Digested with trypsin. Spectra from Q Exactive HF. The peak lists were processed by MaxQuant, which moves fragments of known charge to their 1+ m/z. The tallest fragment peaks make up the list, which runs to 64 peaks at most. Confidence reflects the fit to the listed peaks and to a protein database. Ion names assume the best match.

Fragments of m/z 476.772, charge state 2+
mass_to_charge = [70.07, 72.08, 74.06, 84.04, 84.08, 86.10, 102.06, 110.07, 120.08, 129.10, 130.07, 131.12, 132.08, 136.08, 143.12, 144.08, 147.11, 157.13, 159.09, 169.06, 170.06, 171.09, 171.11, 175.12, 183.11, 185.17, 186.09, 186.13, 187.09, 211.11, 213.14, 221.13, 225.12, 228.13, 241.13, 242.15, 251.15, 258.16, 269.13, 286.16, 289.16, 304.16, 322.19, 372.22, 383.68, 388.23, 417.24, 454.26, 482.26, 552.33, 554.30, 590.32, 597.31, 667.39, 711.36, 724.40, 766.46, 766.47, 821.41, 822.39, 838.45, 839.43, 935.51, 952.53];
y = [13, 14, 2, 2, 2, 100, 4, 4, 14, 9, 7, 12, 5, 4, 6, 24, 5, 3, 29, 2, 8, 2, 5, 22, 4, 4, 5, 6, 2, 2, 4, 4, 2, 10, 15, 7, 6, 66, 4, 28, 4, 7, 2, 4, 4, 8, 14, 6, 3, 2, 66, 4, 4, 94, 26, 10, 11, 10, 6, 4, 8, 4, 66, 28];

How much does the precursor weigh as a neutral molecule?
M = (m/z − 1.00728) × 2 = 951.529 Da.

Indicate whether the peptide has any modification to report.
None to report.

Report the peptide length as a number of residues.
The peptide is 7 residues long.

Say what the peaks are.
175.12 y1 +R, 304.16 y2 +E, 417.24 y3 +I, 554.30 y4 +H, 667.39 y5 +I, 766.46 y6 +V, 286.16 b2 +WV, 258.16 a2, 952.53 precursor, 251.15 internal-IH, 72.08 imm. V, 84.04 imm. E-H2O, 86.10 imm. L/I, 102.06 imm. E, 110.07 imm. H, 159.09 imm. W

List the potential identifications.
WVIHIER, probability 99%

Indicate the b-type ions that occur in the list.
b2.

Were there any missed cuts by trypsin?
No site was missed.

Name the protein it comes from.
Large ribosomal subunit protein uL24z (RPL26A, P51414), residues 77 to 83 (other genes whose proteins hold it: 2).

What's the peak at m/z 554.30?
m/z 554.30 corresponds to y4, i.e. the last 4 residues (HIER), charge 1+.